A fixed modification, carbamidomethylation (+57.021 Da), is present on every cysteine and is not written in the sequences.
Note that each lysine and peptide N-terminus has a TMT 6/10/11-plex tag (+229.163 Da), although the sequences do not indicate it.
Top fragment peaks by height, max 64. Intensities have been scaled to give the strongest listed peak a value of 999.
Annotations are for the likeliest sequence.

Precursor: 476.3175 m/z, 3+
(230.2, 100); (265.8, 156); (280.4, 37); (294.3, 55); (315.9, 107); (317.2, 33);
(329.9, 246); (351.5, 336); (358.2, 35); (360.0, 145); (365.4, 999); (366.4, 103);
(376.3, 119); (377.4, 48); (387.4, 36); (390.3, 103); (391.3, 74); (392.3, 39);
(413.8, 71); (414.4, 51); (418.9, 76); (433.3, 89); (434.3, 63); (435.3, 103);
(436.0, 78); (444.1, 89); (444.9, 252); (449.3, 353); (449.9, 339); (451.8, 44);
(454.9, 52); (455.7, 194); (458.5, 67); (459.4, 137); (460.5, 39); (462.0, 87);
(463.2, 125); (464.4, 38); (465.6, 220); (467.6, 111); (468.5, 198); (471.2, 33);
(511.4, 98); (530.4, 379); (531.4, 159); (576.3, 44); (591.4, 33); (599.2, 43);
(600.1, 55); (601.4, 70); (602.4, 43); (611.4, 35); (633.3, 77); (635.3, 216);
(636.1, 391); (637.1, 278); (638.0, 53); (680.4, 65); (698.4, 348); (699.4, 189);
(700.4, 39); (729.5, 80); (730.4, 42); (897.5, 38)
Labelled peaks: 376.3 is y1 +K; 433.3 is y2 +G; 530.4 is y3 +P; 265.8 is y3++; 601.4 is y4 +A; 698.4 is y5 +P; 329.9 is b2++ +KA; 729.5 is b3 +A; 365.4 is b3++; 413.8 is b4++ +P; 897.5 is b5 +A; 449.3 is b5++; 531.4 is y3 iso1; 699.4 is y5 iso1; 730.4 is b3 iso1
Peptide: KAAPAPGK
Est. probability: 99%
Modified residues: only the fixed ones | Calculated monoisotopic mass: 1425.9276 Da | Error: +2.1 ppm | Matched intensity: 39% | Source protein: Treacle protein (TCOF1, Q13428) | Protein positions: 237-244 | Protein's organism: Homo sapiens | Observed mass: 1425.931 Da | Residues the ladder does not order: K1-A2

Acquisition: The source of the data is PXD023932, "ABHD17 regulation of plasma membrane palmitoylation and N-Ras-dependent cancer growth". This one is from Homo sapiens. Conditions of this sample: strain: OCI-AML3; material: cells. Proteins were digested with trypsin. Fragmentation mode: CID. Low-resolution MS/MS; allow 0.5 m/z on fragment masses.